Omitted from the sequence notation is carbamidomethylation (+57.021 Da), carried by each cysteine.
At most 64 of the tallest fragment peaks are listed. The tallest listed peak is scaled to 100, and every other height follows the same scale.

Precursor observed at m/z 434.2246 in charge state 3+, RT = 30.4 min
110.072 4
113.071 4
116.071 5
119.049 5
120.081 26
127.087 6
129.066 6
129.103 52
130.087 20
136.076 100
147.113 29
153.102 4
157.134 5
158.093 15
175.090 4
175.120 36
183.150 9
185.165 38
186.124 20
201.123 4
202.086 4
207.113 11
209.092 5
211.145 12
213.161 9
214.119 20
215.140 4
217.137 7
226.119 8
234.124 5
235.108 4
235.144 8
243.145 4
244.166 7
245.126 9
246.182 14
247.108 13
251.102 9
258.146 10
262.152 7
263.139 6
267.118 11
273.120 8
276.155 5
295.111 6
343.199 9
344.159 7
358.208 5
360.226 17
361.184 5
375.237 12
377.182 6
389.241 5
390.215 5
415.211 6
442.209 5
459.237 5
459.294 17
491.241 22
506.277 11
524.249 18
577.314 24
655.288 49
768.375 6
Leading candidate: KNFSSDYVNVK, 0.99
Modifications: none
Formula: C58H89N15O19
Calculated monoisotopic mass: 1299.6459 Da
Matched intensity: 38%
Bond coverage: 6 of 10
Residues whose order the peaks leave open: K1-N2, S4-Y7
Ions assigned: 113.07 is b2-H2O^2; 120.08 is Imm-F; 129.10 is y1-H2O; 130.09 is y1-NH3; 136.08 is Imm-Y; 147.11 is y1; 226.12 is b2-NH3; 243.15 is b2; 246.18 is y2; 343.20 is y3-NH3; 360.23 is y3; 377.18 is int(YVN); 390.22 is b3; 459.24 is b4-H2O; 459.29 is y4
Likely interfering peptide: VIMYADR, charge 2, m/z 434.23; its peaks: 175.12 is y1; 213.16 is b2; 361.18 is y3; 524.25 is y4; 655.29 is y5; 768.38 is y6

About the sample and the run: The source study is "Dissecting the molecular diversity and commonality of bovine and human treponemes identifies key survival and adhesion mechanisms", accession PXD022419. Conditions of this sample: material: cell pellet. Enzymatic digestion was performed using trypsin. Recorded on Q Exactive.